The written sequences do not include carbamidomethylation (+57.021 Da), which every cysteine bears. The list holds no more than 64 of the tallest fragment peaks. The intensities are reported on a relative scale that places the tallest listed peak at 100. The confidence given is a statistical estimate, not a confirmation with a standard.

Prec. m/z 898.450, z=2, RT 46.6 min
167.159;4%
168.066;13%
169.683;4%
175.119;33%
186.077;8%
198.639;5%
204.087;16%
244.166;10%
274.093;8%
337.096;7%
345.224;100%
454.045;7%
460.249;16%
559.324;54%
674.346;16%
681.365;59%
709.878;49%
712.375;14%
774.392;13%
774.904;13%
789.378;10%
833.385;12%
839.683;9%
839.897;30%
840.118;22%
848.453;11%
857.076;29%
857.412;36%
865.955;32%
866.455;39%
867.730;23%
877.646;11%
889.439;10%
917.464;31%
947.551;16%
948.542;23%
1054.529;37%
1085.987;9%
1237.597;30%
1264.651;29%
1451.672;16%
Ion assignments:
175.12,y(1) +R
345.22,y(3) +GI
460.25,y(4) +N(+0.98)
559.32,y(5) +V
674.35,y(6) +D
789.38,y(7) +D
917.46,y(8) +K
1054.53,y(9) +H
1264.65,y(11) +PL
681.37,y(12)^2 +P
709.88,y(13)^2 +G
774.39,y(14)^2 +E
1237.60,b(11)
1451.67,b(13) +VN(+0.98)
889.44,precursor-H2O^2
First choice: FTEGPPLHKDDVN(+0.98)GIR (prob. 0.99)
Modified residues: deamidation on N13
Calculated mass: 1794.8901 Da
Protein: Matrix metalloproteinase-9 (MMP9, P14780)
Position in protein: 425-440
Species: Homo sapiens
Measured neutral mass: 1794.885 Da
Residues whose order the peaks leave open: F1-T2, P6-L7, G14-I15

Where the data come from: The specimen is from Homo sapiens. The sample: material: monocyte culture supernatant (secretome); method: SDS-PAGE in-gel digest, nanoLC-MS/MS Q Exactive HCD, label-free. The protease used was trypsin. The peptide ions were fragmented by HCD.